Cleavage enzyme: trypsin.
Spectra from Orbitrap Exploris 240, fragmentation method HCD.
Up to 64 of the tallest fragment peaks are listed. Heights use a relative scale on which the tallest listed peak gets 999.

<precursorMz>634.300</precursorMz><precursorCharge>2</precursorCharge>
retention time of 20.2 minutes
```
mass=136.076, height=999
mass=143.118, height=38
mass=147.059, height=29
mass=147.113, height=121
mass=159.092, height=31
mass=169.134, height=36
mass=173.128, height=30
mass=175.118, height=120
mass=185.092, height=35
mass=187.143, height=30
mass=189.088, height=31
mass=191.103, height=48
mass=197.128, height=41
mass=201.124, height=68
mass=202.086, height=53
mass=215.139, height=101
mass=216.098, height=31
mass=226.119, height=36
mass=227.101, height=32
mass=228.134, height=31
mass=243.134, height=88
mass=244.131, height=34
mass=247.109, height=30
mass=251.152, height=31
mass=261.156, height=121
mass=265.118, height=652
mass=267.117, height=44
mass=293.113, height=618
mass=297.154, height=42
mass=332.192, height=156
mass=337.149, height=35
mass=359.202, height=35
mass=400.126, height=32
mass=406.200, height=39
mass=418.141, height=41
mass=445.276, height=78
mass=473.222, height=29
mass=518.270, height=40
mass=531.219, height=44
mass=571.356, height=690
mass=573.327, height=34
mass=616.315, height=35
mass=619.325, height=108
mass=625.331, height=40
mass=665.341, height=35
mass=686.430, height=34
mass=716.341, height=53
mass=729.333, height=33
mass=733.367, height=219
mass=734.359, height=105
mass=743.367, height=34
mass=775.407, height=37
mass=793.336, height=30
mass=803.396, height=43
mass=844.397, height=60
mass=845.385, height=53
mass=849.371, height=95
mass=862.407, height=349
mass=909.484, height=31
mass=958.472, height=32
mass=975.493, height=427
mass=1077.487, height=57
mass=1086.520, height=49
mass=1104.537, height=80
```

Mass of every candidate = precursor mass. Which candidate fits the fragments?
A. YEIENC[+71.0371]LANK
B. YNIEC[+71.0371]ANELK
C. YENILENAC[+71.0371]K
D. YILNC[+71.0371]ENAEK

Answer: A

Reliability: very high
Identified fragments:
imm(Y)	136.076
y1	147.113
internal EI-28	215.139
internal EI	243.134
y2-17	244.131
y2	261.156
a2	265.118
b2	293.113
y3	332.192
internal ENC[+71.0371]-18	400.126
b3	406.200
internal ENC[+71.0371]	418.141
y4	445.276
internal IENC[+71.0371]	531.219
y5	619.325
y6-17	716.341
y6	733.367
y7-18	844.397
y7-17	845.385
y7	862.407
y8-17	958.472
y8	975.493
y9-18	1086.520
y9	1104.537